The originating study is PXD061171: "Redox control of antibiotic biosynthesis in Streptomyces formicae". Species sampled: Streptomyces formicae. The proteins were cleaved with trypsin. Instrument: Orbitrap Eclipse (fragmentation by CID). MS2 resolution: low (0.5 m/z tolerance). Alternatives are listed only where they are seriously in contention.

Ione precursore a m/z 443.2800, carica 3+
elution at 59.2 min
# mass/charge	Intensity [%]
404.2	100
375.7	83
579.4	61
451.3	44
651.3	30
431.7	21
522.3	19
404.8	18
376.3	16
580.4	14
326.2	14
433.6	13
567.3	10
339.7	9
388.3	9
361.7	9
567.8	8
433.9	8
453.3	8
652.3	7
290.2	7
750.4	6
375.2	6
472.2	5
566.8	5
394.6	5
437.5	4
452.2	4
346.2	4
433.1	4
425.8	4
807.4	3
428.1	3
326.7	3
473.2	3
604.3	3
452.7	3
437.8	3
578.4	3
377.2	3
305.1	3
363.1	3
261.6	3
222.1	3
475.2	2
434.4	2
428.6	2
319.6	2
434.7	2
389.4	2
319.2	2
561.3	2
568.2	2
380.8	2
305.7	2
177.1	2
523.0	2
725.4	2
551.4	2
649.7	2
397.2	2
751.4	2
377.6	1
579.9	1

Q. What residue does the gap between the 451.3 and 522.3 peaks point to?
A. Peak-to-peak difference 71.0; matches alanine (A), residue mass 71.0.

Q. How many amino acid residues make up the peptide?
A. Its length is 7 residues.

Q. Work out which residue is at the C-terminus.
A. That is lysine (K).

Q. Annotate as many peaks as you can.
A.
mz,ion
404.2,b5²⁺
375.7,b4²⁺
579.4,y3
451.3,y1
522.3,y2

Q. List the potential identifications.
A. (+304.21)-FLSPGAK(+304.21)
Estimated probability: 98%

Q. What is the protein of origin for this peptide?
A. Uncharacterized protein (KY5_1176, A0A291Q3Z5), residues 148 to 154.

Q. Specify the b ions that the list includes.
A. b4 and b5.

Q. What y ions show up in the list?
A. y1, y2 and y3.